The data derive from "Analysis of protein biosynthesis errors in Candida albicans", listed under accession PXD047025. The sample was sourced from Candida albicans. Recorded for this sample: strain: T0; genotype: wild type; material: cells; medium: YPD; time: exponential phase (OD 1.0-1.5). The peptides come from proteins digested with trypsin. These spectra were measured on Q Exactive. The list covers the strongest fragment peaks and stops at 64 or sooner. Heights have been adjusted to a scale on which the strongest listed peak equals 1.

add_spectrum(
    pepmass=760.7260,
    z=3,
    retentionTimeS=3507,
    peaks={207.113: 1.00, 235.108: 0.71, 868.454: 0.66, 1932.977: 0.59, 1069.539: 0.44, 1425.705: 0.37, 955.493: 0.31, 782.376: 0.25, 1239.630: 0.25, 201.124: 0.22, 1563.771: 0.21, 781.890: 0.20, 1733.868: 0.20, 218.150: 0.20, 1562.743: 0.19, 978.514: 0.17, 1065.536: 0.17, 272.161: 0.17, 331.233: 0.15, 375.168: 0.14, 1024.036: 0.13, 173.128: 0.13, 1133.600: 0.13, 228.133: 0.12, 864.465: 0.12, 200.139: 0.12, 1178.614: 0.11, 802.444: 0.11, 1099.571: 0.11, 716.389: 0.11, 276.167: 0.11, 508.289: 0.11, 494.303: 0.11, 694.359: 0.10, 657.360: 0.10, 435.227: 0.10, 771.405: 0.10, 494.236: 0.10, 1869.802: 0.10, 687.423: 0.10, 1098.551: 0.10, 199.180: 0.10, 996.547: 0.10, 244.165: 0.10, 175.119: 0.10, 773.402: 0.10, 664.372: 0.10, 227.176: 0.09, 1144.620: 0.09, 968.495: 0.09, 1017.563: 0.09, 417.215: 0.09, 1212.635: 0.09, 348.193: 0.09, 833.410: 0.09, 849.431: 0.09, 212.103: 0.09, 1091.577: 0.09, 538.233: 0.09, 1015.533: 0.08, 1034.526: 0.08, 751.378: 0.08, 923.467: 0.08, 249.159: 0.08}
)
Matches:
#1 AYISIAVHGEGLNSPNYYLAK	0.99
Modified residues: none
Calculated mass: 2279.1586 Da
Explained intensity: 62%
Bond coverage: 15 of 20
Protein: Cytochrome b-c1 complex reductase subunit, mitochondrial (COR1, A0A1D8PP59)
Location: 243-263
Organism: Candida albicans
Observed mass: 2279.156 Da
Residues whose order the peaks leave open: A1-Y2, I5-V7, G9-E10, A20-K21
Marked peaks: 207.11 -> a2, 235.11 -> b2, 868.45 -> y7, 1932.98 -> y18, 1069.54 -> y9, 1425.71 -> y13, 955.49 -> y8, 1239.63 -> y11, 201.12 -> y2-NH3, 781.89 -> y14²⁺, 218.15 -> y2, 1562.74 -> y14, 272.16 -> int. SIA, 331.23 -> y3, 375.17 -> int. PNY, 228.13 -> int. LN, 200.14 -> y2-H2O, 494.30 -> y4, 657.36 -> y5, 435.23 -> b4, 771.41 -> y6, 1098.55 -> b11, 417.22 -> b4-H2O, 348.19 -> b3, 212.10 -> int. PN, 538.23 -> int. PNYY, 923.47 -> y17²⁺